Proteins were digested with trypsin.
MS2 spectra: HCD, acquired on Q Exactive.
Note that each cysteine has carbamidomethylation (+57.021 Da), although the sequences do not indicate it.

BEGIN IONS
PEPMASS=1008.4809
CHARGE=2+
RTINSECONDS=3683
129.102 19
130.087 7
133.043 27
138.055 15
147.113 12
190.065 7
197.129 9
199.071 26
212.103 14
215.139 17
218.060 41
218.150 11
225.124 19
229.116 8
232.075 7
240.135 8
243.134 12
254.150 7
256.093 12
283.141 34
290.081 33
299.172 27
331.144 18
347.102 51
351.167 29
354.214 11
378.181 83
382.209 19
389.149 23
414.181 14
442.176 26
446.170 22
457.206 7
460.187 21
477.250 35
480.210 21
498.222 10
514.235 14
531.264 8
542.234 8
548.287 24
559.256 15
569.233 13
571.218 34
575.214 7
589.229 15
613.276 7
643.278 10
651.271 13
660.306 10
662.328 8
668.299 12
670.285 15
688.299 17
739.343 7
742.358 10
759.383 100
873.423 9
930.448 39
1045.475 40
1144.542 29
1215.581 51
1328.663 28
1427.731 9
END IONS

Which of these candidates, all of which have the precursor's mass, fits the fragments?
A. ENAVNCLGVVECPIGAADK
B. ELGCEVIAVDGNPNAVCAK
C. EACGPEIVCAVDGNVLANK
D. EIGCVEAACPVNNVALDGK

Option B: ELGCEVIAVDGNPNAVCAK.

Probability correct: 99%
Annotated peaks: y(1)-H2O at 129.102 | y(1)-NH3 at 130.087 | immonium C(cam) at 133.043 | y(1) at 147.113 | internal GC-CO at 190.065 | internal NP at 212.103 | a(2) at 215.139 | internal GC at 218.060 | y(2) at 218.150 | b(2)-H2O at 225.124 | internal EV at 229.116 | internal CA at 232.075 | b(2) at 243.134 | internal PNA at 283.141 | internal CE at 290.081 | internal LGC at 331.144 | internal GCE at 347.102 | y(3) at 378.181 | internal PNAV at 382.209 | internal CEV at 389.149 | b(4)-H2O at 442.176 | internal GCEV at 446.170 | b(4) at 460.187 | y(4) at 477.250 | y(10)-H2O 2+ at 514.235 | y(5)-NH3 at 531.264 | y(5) at 548.287 | b(5)-H2O at 571.218 | b(5) at 589.229 | internal PNAVCA at 613.276 | a(6) at 660.306 | y(6) at 662.328 | b(6)-H2O at 670.285 | b(6) at 688.299 | y(7)-NH3 at 742.358 | y(7) at 759.383 | y(8) at 873.423 | y(9) at 930.448 | y(10) at 1045.475 | y(11) at 1144.542 | y(12) at 1215.581 | y(13) at 1328.663 | y(14) at 1427.731